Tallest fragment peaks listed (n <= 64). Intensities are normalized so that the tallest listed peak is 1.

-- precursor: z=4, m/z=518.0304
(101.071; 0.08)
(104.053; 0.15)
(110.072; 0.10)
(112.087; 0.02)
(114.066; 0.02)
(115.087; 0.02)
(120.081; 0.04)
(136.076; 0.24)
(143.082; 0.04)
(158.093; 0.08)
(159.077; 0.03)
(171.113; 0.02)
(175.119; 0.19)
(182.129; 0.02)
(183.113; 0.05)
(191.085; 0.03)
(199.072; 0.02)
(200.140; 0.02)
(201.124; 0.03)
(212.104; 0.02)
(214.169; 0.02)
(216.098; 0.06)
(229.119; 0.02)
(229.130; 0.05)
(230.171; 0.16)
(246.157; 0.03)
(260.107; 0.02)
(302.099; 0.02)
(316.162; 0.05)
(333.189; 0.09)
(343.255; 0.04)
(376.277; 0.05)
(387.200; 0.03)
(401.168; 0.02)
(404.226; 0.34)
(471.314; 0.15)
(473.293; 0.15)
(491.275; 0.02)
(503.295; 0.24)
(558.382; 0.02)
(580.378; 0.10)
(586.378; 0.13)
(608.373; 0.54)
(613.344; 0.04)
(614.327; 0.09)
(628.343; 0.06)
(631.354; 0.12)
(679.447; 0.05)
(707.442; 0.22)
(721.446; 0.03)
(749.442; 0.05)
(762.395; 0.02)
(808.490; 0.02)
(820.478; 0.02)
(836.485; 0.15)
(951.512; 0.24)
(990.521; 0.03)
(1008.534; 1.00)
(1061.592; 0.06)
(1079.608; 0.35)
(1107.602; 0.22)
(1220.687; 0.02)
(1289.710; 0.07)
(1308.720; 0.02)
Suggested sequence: [TMT6plex]-LQHVEDGVLSMQVASAR
Conf.: high, 99%
Calculated mass: 2068.0938 Da
Mass error: -0.6 ppm
Share of listed intensity explained: 82%
Bonds covered: 16 of 16
Taxon: Homo sapiens
Order not shown by the fragments: none
Peak labels: {"y1": 175.119, "y2": 246.157, "y3": 333.189, "y4": 404.226, "y5": 503.295, "y6": 631.354, "y7": 762.395, "b1": 343.255, "b2": 471.314, "b3": 608.373, "b4": 707.442, "b5": 836.485, "b6": 951.512, "b7": 1008.534, "b8": 1107.602, "b9": 1220.687, "y1-NH3": 158.093, "y2-NH3": 229.130, "y3-NH3": 316.162, "y4-NH3": 387.200, "y6-H2O": 613.344, "y6-NH3": 614.327, "b7-H2O": 990.521, "b10-H2O": 1289.710, "a3": 580.378, "a4": 679.447, "a5": 808.490, "a8": 1079.608, "internal AS": 159.077, "internal VA": 171.113, "internal LS-H2O": 183.113, "internal LS": 201.124, "internal VE": 229.119, "internal MQ": 260.107, "internal EDG": 302.099, "internal VEDG": 401.168, "imm Q": 101.071, "imm M": 104.053, "imm H": 110.072, "imm R-NH3": 112.087, "intact tag": 230.171}

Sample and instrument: Origin (species): Homo sapiens. Experimental condition: strain: iPSC line with NKX2-1 GFP and SFTPC tdTomato reporters; material: iPSC-derived alveolar epithelial type 2 cells; genotype: doxycycline-inducible KRAS G12D in AAVS1; extract: whole proteome; tmt mix: doxycycline vs vehicle. Digested with trypsin. Note that the instrument was Q Exactive HF-X. Fragment m/z values are singly charged equivalents where a charge could be assigned, and as recorded otherwise.